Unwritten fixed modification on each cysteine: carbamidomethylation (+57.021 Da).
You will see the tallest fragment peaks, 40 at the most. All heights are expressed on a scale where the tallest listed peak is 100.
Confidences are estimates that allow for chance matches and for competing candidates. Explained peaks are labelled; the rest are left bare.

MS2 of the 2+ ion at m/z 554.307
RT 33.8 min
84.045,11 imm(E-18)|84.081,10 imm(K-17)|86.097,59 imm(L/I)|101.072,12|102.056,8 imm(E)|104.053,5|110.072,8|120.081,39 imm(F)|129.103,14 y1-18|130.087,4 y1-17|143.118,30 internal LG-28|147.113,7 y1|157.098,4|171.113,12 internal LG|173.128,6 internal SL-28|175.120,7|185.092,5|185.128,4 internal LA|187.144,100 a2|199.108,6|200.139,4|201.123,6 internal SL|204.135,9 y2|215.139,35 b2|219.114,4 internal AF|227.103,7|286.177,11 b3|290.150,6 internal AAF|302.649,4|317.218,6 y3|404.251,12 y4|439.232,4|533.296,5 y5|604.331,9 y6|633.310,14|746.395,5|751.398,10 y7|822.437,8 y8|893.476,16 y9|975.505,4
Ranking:
- TLAAFAESLGK: 0.99
Modifications: none
Chemical formula: C50H82N12O16
Theoretical neutral mass: 1106.5972 Da
Explained intensity: 83%
From protein: Hydroxyacyl coenzyme a dehydrogenase (A0A068Y2H0)
Residues: 179-189
Precursor neutral mass: 1106.599 Da
Residues the ladder does not order: T1-L2

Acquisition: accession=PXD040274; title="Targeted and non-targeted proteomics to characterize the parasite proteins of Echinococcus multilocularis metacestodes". Species of origin: Echinococcus multilocularis. Sample conditions: material: metacestode vesicle tissue; method: nanoLC C18, Q Exactive, data-dependent label-free. The peptides come from proteins digested with trypsin. Note that fragmentation was by HCD.